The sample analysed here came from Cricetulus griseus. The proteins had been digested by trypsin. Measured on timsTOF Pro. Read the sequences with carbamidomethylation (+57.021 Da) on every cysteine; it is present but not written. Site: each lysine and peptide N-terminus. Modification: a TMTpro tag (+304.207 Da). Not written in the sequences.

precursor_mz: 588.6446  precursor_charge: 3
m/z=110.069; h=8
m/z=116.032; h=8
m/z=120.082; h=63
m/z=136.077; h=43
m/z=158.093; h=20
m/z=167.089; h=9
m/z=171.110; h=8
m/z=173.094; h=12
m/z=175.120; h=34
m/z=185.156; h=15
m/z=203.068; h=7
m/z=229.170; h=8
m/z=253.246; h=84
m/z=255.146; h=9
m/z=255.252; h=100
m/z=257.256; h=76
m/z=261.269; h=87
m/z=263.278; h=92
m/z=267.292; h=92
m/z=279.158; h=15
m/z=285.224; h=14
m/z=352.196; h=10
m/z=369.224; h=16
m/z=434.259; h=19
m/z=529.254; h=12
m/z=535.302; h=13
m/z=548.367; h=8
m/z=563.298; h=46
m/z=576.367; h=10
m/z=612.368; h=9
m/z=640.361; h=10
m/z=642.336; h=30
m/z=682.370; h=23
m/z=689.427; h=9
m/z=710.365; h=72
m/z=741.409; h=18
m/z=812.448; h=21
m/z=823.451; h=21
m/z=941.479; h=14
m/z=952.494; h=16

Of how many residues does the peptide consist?
It contains 12 residues.

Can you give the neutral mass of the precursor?
A neutral mass of 1762.912 Da follows from (m/z − 1.00728) × 3.

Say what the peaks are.
| m/z | ion |
|---|---|
| 175.120 | y1+ +R |
| 369.224 | y3+ +PP |
| 529.254 | y4+ +C |
| 642.336 | y5+ +L |
| 741.409 | y6+ +V |
| 812.448 | y7+ +A |
| 941.479 | y8+ +E |
| 434.259 | b1+ +E |
| 563.298 | b2+ +E |
| 710.365 | b3+ +F |
| 823.451 | b4+ +L |
| 952.494 | b5+ +E |
| 158.093 | y1-NH3+ |
| 255.146 | y2-NH3+ |
| 352.196 | y3-NH3+ |
| 535.302 | a2+ |
| 682.370 | a3+ |
| 120.082 | imm F |

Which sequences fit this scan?
EEFLEAVLCPPR
Estimated confidence: 99%
Other possibilities: none

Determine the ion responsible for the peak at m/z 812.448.
That's y7+ at m/z 812.448, in other words the last 7 residues (AVLCPPR), charge 1+.

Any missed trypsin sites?
Missed cleavages: none.

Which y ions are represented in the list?
y1, y3, y4, y5, y6, y7 and y8.